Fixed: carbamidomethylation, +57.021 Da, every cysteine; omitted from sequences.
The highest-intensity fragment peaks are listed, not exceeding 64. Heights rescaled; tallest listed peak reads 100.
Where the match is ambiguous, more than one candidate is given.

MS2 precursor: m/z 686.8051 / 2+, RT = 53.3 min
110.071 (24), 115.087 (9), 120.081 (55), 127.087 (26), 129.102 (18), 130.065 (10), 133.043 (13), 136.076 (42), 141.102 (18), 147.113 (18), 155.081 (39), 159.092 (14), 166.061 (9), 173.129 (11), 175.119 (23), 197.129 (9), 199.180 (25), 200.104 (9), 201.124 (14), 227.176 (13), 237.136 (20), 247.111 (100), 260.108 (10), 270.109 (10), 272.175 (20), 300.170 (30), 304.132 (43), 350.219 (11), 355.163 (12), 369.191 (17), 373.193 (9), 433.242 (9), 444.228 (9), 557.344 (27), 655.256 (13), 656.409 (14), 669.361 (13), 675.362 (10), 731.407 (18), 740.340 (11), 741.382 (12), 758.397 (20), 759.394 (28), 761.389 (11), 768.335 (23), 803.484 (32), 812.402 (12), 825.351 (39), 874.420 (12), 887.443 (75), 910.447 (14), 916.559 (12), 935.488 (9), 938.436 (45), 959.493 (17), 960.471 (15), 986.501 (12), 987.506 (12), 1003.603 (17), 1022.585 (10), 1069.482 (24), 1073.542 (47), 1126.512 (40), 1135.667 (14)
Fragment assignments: 110.07 = immonium H | 115.09 = a2 | 247.11 = y2 | 304.13 = y3 | 655.26 = b6 | 740.34 = a7 | 768.34 = b7 | 825.35 = b8 | 910.45 = a9 | 938.44 = b9 | 1069.48 = b10 | 1126.51 = b11
Top hit: AADMEHLGIMGPM
Assignment confidence: high
Modified residues: none | Elemental formula: C57H93N15O18S3 | Precursor mass error: -2.1 ppm | Share of listed intensity explained: 28% | Cleavages seen: 6 of 12 | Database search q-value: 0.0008 | Termini: one end was not made by the enzyme

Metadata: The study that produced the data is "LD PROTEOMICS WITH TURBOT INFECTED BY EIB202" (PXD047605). In terms of species, the sample is from Scophthalmus maximus. Recorded for this sample: material: liver lipid droplets; time: 48 hours post-injection; treatment: PBS injection (control). The protease used was trypsin. Acquisition: HCD on Q Exactive HF.